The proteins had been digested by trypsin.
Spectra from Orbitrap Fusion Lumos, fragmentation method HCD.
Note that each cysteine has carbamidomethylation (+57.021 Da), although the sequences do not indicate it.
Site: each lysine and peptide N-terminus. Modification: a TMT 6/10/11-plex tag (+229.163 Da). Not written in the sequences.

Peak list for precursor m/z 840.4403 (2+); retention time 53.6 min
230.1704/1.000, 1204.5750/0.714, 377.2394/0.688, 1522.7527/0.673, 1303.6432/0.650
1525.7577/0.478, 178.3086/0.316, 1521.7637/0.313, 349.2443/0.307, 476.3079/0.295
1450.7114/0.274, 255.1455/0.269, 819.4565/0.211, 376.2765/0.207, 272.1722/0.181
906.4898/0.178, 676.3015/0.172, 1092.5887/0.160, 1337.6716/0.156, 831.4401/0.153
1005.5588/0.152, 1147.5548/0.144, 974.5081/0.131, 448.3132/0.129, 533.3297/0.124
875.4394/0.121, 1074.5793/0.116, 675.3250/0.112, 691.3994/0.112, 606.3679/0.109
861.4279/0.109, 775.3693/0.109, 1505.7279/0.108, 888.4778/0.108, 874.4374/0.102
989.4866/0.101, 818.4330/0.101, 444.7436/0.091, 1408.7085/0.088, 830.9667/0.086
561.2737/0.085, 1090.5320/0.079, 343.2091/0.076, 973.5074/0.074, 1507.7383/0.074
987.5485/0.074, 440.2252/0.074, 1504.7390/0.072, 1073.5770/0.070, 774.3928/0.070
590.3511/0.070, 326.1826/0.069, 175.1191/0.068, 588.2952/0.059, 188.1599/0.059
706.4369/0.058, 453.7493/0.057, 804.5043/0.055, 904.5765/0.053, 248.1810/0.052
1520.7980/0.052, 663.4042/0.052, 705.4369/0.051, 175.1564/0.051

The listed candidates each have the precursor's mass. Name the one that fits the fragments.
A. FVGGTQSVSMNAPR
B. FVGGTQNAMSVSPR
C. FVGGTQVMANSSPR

Answer: A
Matches (b and y ions) = 23 for A, 15 for B and 15 for C.

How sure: 0.99
Annotated peaks:
230.17  whole tag
1204.58  y12+
377.24  b1+
1303.64  y13+
349.24  a1+
476.31  b2+
255.15  y2-NH3+
819.46  b6+
272.17  y2+
906.49  b7+
1092.59  b9+
1337.67  b11+
831.44  prec-H2O++
1005.56  b8+
1147.55  y11+
448.31  a2+
533.33  b3+
1074.58  b9-H2O+
675.33  y6+
691.40  b5+
861.43  y8+
888.48  b7-H2O+
989.49  y9+
1408.71  b12+
1090.53  y10+
343.21  y3+
987.55  b8-H2O+
440.23  y4-NH3+
774.39  y7+
590.35  b4+
326.18  y3-NH3+
175.12  y1+
588.30  y5+
663.40  a5+